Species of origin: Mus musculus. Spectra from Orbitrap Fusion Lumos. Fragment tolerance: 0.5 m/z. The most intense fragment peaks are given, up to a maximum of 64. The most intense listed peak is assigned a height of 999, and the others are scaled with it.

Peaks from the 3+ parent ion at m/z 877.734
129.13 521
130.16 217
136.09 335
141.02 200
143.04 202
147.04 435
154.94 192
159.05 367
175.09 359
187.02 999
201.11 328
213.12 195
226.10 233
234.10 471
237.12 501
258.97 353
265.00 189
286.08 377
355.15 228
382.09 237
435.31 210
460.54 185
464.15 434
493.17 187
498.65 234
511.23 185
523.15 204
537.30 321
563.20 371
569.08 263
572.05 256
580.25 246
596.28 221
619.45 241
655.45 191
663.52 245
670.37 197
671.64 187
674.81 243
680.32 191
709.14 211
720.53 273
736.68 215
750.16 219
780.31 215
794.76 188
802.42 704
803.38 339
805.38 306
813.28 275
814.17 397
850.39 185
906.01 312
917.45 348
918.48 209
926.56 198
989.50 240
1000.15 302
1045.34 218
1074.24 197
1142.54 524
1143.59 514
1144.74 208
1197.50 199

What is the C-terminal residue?
Lysine, symbol K.

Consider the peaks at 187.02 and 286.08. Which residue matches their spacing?
Gap of 99.06 observed, consistent with residue mass 99.07 for valine (V).

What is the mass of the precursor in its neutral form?
The m/z less the proton mass (1.00728), all multiplied by 3, is 2630.180 Da.

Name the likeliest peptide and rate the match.
- GEVAEM[+15.9949]FSYEESNPKDPAAVTESK (confident, 99%)

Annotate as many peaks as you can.
ion	m/z
b2	187.02
y8	802.42
y11	1142.54
y1-18	129.13
y2	234.10
y1	147.04
y4	464.15
b3	286.08
y5	563.20
a2	159.05
y9	917.45
y8 13C	803.38
imm Y	136.09
y18(2+)	1000.15
y11(2+)	572.05
b7	780.31
y9 13C	918.48
y17(2+)	926.56

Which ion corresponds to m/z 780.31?
The m/z 780.31 peak is b7, meaning the first 7 residues (GEVAEMF), charge 1+.

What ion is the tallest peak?
What appears at m/z 187.02 is b2, namely the first 2 residues (GE), charge 1+.

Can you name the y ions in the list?
y1, y2, y4, y5, y8, y9, y11, y17 and y18.

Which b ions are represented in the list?
b2, b3 and b7.